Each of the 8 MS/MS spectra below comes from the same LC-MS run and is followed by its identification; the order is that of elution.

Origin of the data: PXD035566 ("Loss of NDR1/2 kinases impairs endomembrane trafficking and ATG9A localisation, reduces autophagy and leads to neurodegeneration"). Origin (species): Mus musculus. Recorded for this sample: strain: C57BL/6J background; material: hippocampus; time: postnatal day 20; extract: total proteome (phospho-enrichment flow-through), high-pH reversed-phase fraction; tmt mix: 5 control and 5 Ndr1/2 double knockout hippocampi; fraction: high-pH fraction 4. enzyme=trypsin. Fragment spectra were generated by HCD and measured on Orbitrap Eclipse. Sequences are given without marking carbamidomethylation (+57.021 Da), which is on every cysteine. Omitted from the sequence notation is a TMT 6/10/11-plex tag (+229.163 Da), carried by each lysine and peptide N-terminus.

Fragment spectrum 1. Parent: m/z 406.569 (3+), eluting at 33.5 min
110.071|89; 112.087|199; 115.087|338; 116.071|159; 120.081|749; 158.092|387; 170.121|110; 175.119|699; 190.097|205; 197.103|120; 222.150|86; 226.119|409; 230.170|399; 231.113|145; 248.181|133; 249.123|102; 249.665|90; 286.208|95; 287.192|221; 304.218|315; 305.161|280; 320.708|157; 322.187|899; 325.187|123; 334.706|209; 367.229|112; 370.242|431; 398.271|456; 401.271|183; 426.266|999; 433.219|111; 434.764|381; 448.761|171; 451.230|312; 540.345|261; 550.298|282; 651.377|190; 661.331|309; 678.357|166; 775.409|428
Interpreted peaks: y_1 175.119 | y_2 322.187 | y_3 451.230 | y_3^2 226.119 | y_4 550.298 | y_5 678.357 | y_6 775.409 | b_1 287.192 | b_2^2 222.150 | b_3 540.345 | b_4^2 334.706 | b_6^2 448.761 | y_1-NH3 158.092 | y_2-NH3 305.161 | y_3-H2O 433.219 | y_5-NH3 661.331 | b_2-NH3 426.266 | b_4-NH3 651.377 | internal PQV 325.187 | imm(R-NH3) 112.087 | imm(F) 120.081 | whole tag 230.170
Call: GRPQVEFR
Estimated probability: 99%
Other possibilities: none close
Modified residues: only the fixed ones; Formula: C51[13C]4H89N16[15N]O14; Calculated mass: 1216.6879 Da; Intensity explained: 69%; Residues whose order the peaks leave open: none

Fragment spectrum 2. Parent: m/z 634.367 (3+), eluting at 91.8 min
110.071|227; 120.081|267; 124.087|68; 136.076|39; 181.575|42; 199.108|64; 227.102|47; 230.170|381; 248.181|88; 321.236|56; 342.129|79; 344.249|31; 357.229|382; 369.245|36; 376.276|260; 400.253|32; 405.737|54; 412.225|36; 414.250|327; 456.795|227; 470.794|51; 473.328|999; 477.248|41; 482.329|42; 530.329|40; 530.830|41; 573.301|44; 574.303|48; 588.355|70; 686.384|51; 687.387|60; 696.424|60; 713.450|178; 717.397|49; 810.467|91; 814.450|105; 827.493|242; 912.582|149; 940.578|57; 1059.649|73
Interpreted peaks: y_1 376.276 | y_2 473.328 | y_3 588.355 | y_4 717.397 | y_5 814.450 | b_4 713.450 | b_4^2 357.229 | b_5 827.493 | b_5^2 414.250 | b_6 940.578 | b_6^2 470.794 | b_2-NH3 482.329 | b_4-NH3 696.424 | b_5-NH3 810.467 | b_5-NH3^2 405.737 | a_6 912.582 | internal PE-CO 199.108 | internal PE 227.102 | internal PED 342.129 | imm(F) 120.081 | whole tag 230.170
Call: RLVDNIFPEDPK
Estimated probability: 99%
Other possibilities: none close
Modified residues: only the fixed ones; Formula: C81[13C]8H143N19[15N]2O24; Calculated mass: 1900.0824 Da; Intensity explained: 76%; Species: Mus musculus; Residues whose order the peaks leave open: R1-D4

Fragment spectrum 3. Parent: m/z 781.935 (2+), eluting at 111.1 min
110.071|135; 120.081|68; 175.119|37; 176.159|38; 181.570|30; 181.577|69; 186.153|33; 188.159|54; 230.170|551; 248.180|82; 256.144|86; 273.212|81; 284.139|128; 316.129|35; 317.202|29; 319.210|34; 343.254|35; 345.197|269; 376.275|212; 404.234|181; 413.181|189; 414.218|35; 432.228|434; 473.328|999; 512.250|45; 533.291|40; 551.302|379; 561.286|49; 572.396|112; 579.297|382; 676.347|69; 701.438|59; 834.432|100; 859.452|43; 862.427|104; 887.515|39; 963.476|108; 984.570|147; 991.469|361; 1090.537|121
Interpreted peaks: y_1 376.275 | y_2 473.328 | y_3 572.396 | y_4 701.438 | y_5 887.515 | y_6 984.570 | b_1 345.197 | b_2 432.228 | b_3 579.297 | b_4 676.347 | b_5 862.427 | b_6 991.469 | b_7 1090.537 | b_2-H2O 414.218 | b_3-H2O 561.286 | a_1 317.202 | a_2 404.234 | a_3 551.302 | a_5 834.432 | a_6 963.476 | internal PW-CO 256.144 | internal PW 284.139 | internal WE 316.129 | internal PWE 413.181 | internal PWEV 512.250 | imm(F) 120.081 | whole tag 230.170
Call: DSFPWEVPK
Estimated probability: 99%
Other possibilities: none close
Modified residues: only the fixed ones; Formula: C69[13C]8H113N13[15N]2O19; Calculated mass: 1561.8546 Da; Intensity explained: 88%; Species: Mus musculus; Residues whose order the peaks leave open: none

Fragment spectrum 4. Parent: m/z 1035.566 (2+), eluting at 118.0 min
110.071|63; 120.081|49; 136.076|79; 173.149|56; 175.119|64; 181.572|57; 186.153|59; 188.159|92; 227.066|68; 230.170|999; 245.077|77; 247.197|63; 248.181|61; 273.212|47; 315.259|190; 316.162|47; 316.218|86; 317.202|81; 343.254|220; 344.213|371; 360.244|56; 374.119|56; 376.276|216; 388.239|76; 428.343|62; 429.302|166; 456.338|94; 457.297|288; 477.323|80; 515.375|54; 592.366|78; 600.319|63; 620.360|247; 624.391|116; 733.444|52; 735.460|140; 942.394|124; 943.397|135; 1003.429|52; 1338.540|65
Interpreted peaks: y_1 376.276 | y_2 477.323 | y_3 624.391 | b_1 344.213 | b_2 457.297 | b_3 620.360 | b_4 733.444 | a_1 316.218 | a_2 429.302 | a_3 592.366 | imm(F) 120.081 | imm(Y) 136.076 | whole tag 230.170
Call: NLYINNELQDFTK
Estimated probability: 99%
Other possibilities: none close
Modified residues: only the fixed ones; Formula: C88[13C]8H150N20[15N]2O28; Calculated mass: 2069.1199 Da; Intensity explained: 56%; Species: Mus musculus; Residues whose order the peaks leave open: N5-D10

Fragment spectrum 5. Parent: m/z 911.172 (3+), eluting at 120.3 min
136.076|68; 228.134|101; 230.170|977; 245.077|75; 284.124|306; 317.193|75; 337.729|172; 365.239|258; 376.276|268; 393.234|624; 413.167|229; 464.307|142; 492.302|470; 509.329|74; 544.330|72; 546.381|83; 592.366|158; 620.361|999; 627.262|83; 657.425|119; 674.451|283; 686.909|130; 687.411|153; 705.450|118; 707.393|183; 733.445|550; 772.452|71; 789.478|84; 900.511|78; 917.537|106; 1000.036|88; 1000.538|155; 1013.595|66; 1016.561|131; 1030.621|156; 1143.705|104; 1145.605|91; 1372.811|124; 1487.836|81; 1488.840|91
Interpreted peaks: y_1 376.276 | y_4 674.451 | y_4^2 337.729 | y_5 789.478 | y_6 917.537 | y_7 1030.621 | y_8 1143.705 | y_10 1372.811 | y_10^2 686.909 | y_11 1487.836 | y_16^2 1000.036 | b_1 393.234 | b_2 492.302 | b_3 620.361 | b_4 733.445 | b_7 1016.561 | b_8 1145.605 | y_4-NH3 657.425 | y_5-NH3 772.452 | y_6-NH3 900.511 | y_7-NH3 1013.595 | a_1 365.239 | a_2 464.307 | a_3 592.366 | a_4 705.450 | internal VQ 228.134 | internal DE 245.077 | internal PAD 284.124 | internal PADE 413.167 | internal PADEVD 627.262 | imm(Y) 136.076 | whole tag 230.170 | y_10^2 iso1 687.411 | y_16^2 iso1 1000.538 | y_11 iso1 1488.840
Call: YVQLPADEVDTQLLQDAARK
Estimated probability: 99%
Other possibilities: none close
Modified residues: only the fixed ones; Formula: C115[13C]8H201N29[15N]2O38; Calculated mass: 2730.4958 Da; Intensity explained: 94%; Species: Mus musculus; Residues whose order the peaks leave open: P5-D7, T11-Q12, A17-R19

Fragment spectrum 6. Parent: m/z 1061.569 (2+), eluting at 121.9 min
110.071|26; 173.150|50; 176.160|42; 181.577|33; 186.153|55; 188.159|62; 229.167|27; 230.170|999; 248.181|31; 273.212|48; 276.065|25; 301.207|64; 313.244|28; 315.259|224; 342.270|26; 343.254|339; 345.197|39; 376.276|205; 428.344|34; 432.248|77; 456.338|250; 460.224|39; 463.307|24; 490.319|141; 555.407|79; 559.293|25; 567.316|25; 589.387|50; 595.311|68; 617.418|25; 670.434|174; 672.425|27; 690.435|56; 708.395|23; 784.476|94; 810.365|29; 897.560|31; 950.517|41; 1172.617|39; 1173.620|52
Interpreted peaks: y_1 376.276 | y_2 490.319 | y_3 589.387 | y_4 690.435 | y_6 950.517 | b_1 343.254 | b_2 456.338 | b_3 555.407 | b_4 670.434 | b_5 784.476 | b_6 897.560 | b_8 1172.617 | y_4-H2O 672.425 | a_1 315.259 | a_2 428.344 | internal CD 276.065 | whole tag 230.170 | b_8 iso1 1173.620
Call: ILVDNLCDMETVNK
Estimated probability: 99%
Other possibilities: none close
Modified residues: only the fixed ones; Formula: C85[13C]8H158N20[15N]2O29S2; Calculated mass: 2121.1216 Da; Intensity explained: 77%; Species: Mus musculus; Residues whose order the peaks leave open: C7-D8, M9-E10

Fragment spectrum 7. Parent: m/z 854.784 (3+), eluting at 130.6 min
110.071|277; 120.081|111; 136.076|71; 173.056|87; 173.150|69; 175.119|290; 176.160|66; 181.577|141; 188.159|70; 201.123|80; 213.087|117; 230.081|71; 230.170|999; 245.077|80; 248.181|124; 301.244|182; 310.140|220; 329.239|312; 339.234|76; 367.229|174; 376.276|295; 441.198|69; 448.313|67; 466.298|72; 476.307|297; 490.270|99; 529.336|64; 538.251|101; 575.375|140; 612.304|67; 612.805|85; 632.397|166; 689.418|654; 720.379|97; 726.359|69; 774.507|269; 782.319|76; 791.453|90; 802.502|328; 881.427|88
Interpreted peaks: y_1 175.119 | y_8^2 490.270 | y_10^2 612.304 | y_12^2 726.359 | b_1 329.239 | b_2 476.307 | b_3 575.375 | b_4 632.397 | b_5 689.418 | b_6 802.502 | y_6-NH3 720.379 | a_1 301.244 | a_2 448.313 | a_6 774.507 | internal PD 213.087 | internal DE 245.077 | internal PPD 310.140 | internal PDID 441.198 | internal PPDID 538.251 | imm(F) 120.081 | whole tag 230.170 | y_10^2 iso1 612.805
Call: VFVGGLPPDIDEDEITASFRR
Estimated probability: 99%
Other possibilities: none close
Modified residues: only the fixed ones; Formula: C112[13C]4H181N28[15N]O36; Calculated mass: 2561.3329 Da; Intensity explained: 71%; Residues whose order the peaks leave open: P7-D9, I10-D11, E12-D13, E14-R20

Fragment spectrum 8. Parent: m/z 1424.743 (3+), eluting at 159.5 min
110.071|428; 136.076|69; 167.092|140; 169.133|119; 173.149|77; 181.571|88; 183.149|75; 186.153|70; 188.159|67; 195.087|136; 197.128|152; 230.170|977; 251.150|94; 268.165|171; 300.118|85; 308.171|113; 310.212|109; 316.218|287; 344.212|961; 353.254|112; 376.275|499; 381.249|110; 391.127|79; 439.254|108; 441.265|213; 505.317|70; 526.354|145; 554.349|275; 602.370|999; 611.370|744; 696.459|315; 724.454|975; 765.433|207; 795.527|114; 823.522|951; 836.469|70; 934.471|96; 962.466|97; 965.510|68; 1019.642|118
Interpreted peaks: y_1 376.275 | y_2 505.317 | y_3 602.370 | y_4 765.433 | y_5 836.469 | y_6 965.510 | b_1 344.212 | b_2 441.265 | b_3 554.349 | b_4 611.370 | b_5 724.454 | b_6 823.522 | b_8 1019.642 | a_1 316.218 | a_3 526.354 | a_5 696.459 | a_6 795.527 | internal GH-CO 167.092 | internal VP-CO 169.133 | internal GH 195.087 | internal VP 197.128 | internal HL 251.150 | internal PLG 268.165 | internal GHL 308.171 | internal LVP 310.212 | internal PLGL 381.249 | internal TCE 391.127 | internal PVLE 439.254 | imm(H) 110.071 | imm(Y) 136.076 | whole tag 230.170
Call: NPLGLVPVLENSQGHLVTESVITCEYLDEAYPEK
Estimated probability: 90%
Other possibilities: none close
Modified residues: only the fixed ones; Formula: C185[13C]8H305N43[15N]2O61S; Calculated mass: 4271.2077 Da; Intensity explained: 93%; Species: Mus musculus; Residues whose order the peaks leave open: P7-V8, L9-D28